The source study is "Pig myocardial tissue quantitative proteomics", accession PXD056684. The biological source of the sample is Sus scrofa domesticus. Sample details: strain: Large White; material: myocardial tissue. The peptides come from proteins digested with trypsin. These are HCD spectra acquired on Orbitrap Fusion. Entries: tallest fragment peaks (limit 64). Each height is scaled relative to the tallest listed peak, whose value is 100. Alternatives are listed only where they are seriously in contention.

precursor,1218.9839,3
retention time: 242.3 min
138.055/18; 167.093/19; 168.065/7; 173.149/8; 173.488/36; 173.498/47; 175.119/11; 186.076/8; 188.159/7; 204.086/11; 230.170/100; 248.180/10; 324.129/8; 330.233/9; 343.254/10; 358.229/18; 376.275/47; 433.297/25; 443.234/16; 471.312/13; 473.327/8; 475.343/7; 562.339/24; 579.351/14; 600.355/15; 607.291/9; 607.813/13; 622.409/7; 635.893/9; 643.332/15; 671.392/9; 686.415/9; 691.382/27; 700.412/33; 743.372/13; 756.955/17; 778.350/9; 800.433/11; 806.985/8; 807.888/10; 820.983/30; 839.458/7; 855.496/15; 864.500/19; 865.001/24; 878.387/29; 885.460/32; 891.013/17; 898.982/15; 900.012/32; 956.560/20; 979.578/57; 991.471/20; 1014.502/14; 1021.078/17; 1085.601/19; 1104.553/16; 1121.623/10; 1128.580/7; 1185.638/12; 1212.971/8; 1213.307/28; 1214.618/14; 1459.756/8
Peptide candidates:
#1 [TMT6plex]-QLEAEK[TMT6plex]LELQSALEEAEASLEH[Carbamidomethyl]EEGK[TMT6plex] [90%]
Modifications: a TMT 6/10/11-plex tag on the N-terminus, a TMT 6/10/11-plex tag on K6, carbamidomethylation on H22 and a TMT 6/10/11-plex tag on K26 | Molecular formula: C149[13C]12H263N36[15N]3O56 | Calculated mass: 3653.9245 Da | Mass error: +1.5 ppm | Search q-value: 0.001 | Observed mass: 3653.930 Da | Order not shown by the fragments: A16-E17, S19-L20
What each peak is: cleaved tag at 230.17; int(EH[Carbamidomethyl]) at 324.13; a1 at 330.23; b1 at 358.23; y1 at 376.28; y2 at 433.30; y5++ at 443.23; b2 at 471.31; y3 at 562.34; b6++ at 579.35; b3 at 600.36; y8++ at 607.81; b7++ at 635.89; y9++ at 643.33; b4 at 671.39; y4 at 691.38; b8++ at 700.41; y11++ at 743.37; b9++ at 756.96; b5 at 800.43; y12++ at 807.89; b10++ at 820.98; b11-H2O++ at 855.50; b11++ at 864.50; b11++ isotope at 865.00; y5 at 885.46; b12-H2O++ at 891.01; b12++ at 900.01; b13++ at 956.56; y6 at 1014.50; b14++ at 1021.08; b15++ at 1085.60; b17++ at 1185.64; p-H2O+++ at 1212.97; p-NH3+++ at 1213.31; y8 at 1214.62